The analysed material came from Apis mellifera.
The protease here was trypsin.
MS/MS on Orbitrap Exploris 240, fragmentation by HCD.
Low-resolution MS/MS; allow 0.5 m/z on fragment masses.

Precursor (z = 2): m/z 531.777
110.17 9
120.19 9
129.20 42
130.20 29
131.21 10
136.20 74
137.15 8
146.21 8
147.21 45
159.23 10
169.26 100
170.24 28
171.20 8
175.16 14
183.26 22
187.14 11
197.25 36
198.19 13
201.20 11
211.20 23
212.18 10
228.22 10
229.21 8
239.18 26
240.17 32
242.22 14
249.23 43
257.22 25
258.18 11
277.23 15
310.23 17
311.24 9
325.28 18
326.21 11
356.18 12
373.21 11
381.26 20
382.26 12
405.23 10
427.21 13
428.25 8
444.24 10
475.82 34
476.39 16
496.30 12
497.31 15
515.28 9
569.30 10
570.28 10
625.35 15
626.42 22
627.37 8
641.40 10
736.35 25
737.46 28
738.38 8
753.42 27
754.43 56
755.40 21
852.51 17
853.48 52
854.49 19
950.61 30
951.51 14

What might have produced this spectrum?
IPVQEDAYK
Confidence: confident, 99%

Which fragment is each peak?
129.20 [y_1-H2O] | 136.20 [Imm-Y] | 147.21 [y_1] | 183.26 [a_2] | 211.20 [b_2] | 310.23 [y_2 or b_3] | 381.26 [y_3] | 496.30 [y_4] | 625.35 [y_5] | 736.35 [y_6-NH3 or b_7-NH3] | 753.42 [y_6 or b_7] | 852.51 [y_7]

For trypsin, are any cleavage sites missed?
None.

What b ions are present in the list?
b2.

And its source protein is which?
Alpha-mannosidase (LOC552249, A0A7M7MKD5), residues 504 to 512.